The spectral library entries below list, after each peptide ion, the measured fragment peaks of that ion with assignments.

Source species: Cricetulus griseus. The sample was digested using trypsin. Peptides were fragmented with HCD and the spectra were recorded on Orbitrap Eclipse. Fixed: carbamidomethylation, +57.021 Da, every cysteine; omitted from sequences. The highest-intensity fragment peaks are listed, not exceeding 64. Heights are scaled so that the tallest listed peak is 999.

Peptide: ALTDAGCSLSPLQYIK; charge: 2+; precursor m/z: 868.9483
157.13 630 a2
173.13 109
174.16 102
183.15 352 int(PL-28)
185.13 535 b2
191.10 113
201.12 117
211.14 187 int(PL)
215.14 126 int(LT)
217.08 241 int(TD)
226.12 161
260.20 230 y2
286.18 192 b3
288.12 217 int(TDA)
326.17 115
339.21 233
359.16 273
383.19 118 b4-18
401.20 192 b4
423.26 369 y3
426.23 151 int(SPLQ)
427.22 99
454.23 133 b5-18
472.24 167 b5
502.26 129 int(PLQY)
511.25 116 b6-18
516.31 112
529.26 106 b6
534.29 110 y4-17
551.32 162 y4
589.30 145
615.36 155
688.38 250
697.35 107
702.37 106
761.45 999 y6
775.40 106
845.47 121
848.49 819 y7
851.45 300
852.44 168
860.43 166 precursor-17(2+)
961.57 411 y8
976.51 264
982.48 113
1048.60 751 y9
1065.51 120
1075.57 190
1174.53 165
1182.55 169
1183.52 184
1184.57 153
1208.63 341 y10
1212.56 221
1213.57 262
1245.68 147
1265.65 972 y11
1336.70 278 y12
1337.69 279 y12 iso1
1392.70 112
1393.70 209
1451.72 308 y13
1552.76 144 y14
1553.77 156 y14 iso1
Probability correct: 0.99

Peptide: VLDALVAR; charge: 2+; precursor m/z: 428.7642
91.06 82
98.98 598
101.07 30
102.05 37
110.07 91
120.08 106
127.05 31
129.10 104
130.09 54
136.08 81
143.12 189
147.11 92
149.04 144
159.08 21
167.06 111
169.13 52
171.11 111
173.09 25
173.13 49
175.12 150 y1
176.03 32
185.16 556 a2
187.14 129
193.10 49
197.13 68
201.12 42
208.95 458
213.16 150 b2
215.14 30
225.04 33
229.12 21
233.16 33
260.20 48
261.16 30
262.15 46
272.17 38
300.16 70 int(LDA)
318.92 103
328.19 55 b3
341.02 315
345.22 73 y3
354.17 25
359.03 999
373.28 26
385.69 31
410.25 66
411.24 73
458.31 87 y4
498.26 36
527.33 21
529.34 229 y5
573.39 35
586.32 48
597.34 21
638.33 25
641.29 21
644.37 809 y6
644.51 25
655.36 27
685.40 47
687.43 105
727.43 51
744.46 282
757.46 171 y7
Probability correct: 0.99